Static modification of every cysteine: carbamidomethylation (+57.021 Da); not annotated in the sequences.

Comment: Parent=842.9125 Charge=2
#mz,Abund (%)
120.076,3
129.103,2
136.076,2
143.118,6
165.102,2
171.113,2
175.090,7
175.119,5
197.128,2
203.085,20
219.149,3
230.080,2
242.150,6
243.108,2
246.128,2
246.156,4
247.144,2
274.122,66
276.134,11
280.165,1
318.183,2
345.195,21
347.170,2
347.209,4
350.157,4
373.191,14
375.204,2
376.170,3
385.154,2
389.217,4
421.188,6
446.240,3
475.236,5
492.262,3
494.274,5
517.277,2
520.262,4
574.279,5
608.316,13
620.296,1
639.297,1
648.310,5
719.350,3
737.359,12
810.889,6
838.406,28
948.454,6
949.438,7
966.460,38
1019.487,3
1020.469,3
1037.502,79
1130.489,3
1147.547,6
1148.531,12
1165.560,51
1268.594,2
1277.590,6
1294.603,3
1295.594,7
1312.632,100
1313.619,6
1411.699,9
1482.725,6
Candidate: MAAVFQAQTENFTAR (0.99)
Monoisotopic mass: 1683.8039 Da | Explained intensity: 89% | Bonds covered: 13 of 14 | Protein: MPE1 protein (SMACR_06615, A0A8S8ZP11) | Position in protein: 135-149
Peak annotations:
ion	m/z
y1	175.119
y2	246.156
y3	347.209
y4	494.274
y5	608.316
y6	737.359
y7	838.406
y8	966.460
y9	1037.502
y10	1165.560
y11	1312.632
y12	1411.699
y13	1482.725
b2	203.085
b3	274.122
b4	373.191
b5	520.262
b7	719.350
b9	948.454
y8-NH3	949.438
y9-H2O	1019.487
y9-NH3	1020.469
y10-H2O	1147.547
y10-NH3	1148.531
y10-H2O^2	574.279
y11-NH3	1295.594
a2	175.090
a3	246.128
a4	345.195
a5	492.262
AV-CO internal	143.118
AV internal	171.113
VF-CO internal	219.149
AAV internal	242.150
VF internal	247.144
FQ internal	276.134
AVF internal	318.183
FQA internal	347.170
VFQ internal	375.204
AAVF internal	389.217
AVFQ internal	446.240

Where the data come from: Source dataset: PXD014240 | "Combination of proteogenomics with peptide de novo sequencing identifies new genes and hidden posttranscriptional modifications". Sample origin: Sordaria macrospora. Sample details: strain: R19027 (wild type); genotype: wild type; genome: PRJNA391581; material: mycelium; time: 7 days; medium: BMM liquid medium; method: trypsin digestion, pH 8. Cleavage enzyme: trypsin.